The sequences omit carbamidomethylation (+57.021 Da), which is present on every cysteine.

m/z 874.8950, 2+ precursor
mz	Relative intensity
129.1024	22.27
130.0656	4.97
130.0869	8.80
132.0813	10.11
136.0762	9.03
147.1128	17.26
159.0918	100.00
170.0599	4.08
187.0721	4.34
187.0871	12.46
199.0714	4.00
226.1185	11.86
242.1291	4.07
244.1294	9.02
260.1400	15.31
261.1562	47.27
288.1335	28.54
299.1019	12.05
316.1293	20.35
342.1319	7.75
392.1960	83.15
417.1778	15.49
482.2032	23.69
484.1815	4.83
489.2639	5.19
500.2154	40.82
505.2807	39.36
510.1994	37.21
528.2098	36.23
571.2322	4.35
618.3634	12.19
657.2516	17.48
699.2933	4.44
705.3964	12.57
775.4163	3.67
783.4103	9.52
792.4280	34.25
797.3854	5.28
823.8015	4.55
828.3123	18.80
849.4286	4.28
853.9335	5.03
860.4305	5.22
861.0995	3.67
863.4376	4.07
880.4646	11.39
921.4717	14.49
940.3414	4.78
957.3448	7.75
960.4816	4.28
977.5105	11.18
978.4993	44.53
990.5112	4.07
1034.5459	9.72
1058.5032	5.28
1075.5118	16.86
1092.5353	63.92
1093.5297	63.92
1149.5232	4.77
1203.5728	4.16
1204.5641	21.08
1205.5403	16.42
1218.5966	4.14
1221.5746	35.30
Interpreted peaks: 147.1128 = y1+ +K; 261.1562 = y2+ +N; 392.1960 = y3+ +M; 505.2807 = y4+ +I; 618.3634 = y5+ +L; 705.3964 = y6+ +S; 792.4280 = y7+ +S; 921.4717 = y8+ +E; 978.4993 = y9+ +G; 1092.5353 = y10+ +N; 1221.5746 = y11+ +E; 342.1319 = b3+ +(-17.03)-QET; 528.2098 = b4+ +W; 657.2516 = b5+ +E; 828.3123 = b7+ +NG; 129.1024 = y1-H2O+; 130.0869 = y1-NH3+; 244.1294 = y2-NH3+; 960.4816 = y9-H2O+; 1075.5118 = y10-NH3+; 1203.5728 = y11-H2O+; 510.1994 = b4-H2O+; 500.2154 = a4+; 187.0721 = internal-GE; 260.1400 = internal-TW-CO; 288.1335 = internal-TW; 316.1293 = internal-WE; 417.1778 = internal-ETW; 159.0918 = immonium W; 1093.5297 = y10+ isotope
Interpretation: (-17.03)-QETWENGESSLIMNK (firm, 99%)
PTMs: cyclisation to pyroglutamate on the N-terminus | Theoretical neutral mass: 1747.7723 Da | Precursor error: +1.8 ppm | Backbone bonds with an ion: 12 of 14 | Protein: Zinc finger and BTB domain-containing protein 10 (ZBTB10, Q96DT7)

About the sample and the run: The sample is from Homo sapiens. Recorded for this sample: strain: U2OS; treatment: untreated; time: 0 h; extract: His10-SUMO-2 conjugate purification (denaturing). The protease used was trypsin. Acquired with HCD fragmentation.